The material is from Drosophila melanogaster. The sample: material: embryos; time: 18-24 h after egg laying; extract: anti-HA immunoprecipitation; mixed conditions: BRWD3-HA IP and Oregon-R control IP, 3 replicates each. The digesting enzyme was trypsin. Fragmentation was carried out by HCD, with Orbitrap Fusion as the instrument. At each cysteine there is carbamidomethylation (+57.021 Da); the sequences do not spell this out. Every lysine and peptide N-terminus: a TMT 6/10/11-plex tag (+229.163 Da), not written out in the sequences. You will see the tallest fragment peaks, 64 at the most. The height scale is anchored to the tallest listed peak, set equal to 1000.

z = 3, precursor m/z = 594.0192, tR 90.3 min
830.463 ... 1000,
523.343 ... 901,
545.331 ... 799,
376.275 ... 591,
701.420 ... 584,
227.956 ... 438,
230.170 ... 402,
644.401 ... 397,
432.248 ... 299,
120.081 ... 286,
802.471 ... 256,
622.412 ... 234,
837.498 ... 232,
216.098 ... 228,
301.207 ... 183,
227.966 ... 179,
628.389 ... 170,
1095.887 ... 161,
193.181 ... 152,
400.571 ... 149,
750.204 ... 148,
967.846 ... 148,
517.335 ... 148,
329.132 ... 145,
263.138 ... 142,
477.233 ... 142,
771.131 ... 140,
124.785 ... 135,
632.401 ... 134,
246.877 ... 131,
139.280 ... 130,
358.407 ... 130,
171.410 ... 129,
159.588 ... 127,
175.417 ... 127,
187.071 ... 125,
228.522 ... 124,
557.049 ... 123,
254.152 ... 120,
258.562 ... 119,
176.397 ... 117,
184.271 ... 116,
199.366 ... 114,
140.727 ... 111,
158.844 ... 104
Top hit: AMIVGEITNVFK
Confidence: confident, 99%
Competing matches: n/a
Modified residues: only the fixed ones | Elemental formula: C76[13C]8H140N16[15N]2O21S | Theoretical neutral mass: 1779.0370 Da | Precursor mass error: -0.7 ppm | Share of listed intensity explained: 61% | Cleavages seen: 10 of 11 | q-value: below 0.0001 | Source protein: Terminal uridylyltransferase Tailor (Tailor, Q9VI58) | Location: 214-225 | Residues the ladder does not order: T8-N9
Peaks accounted for:
120.081: imm F
187.071: internal GE
216.098: internal TN
230.170: whole tag
301.207: b1
376.275: y1
432.248: b2
517.335: a3
523.343: y2
545.331: b3
622.412: y3
644.401: b4
701.420: b5
802.471: a6
830.463: b6
837.498: y5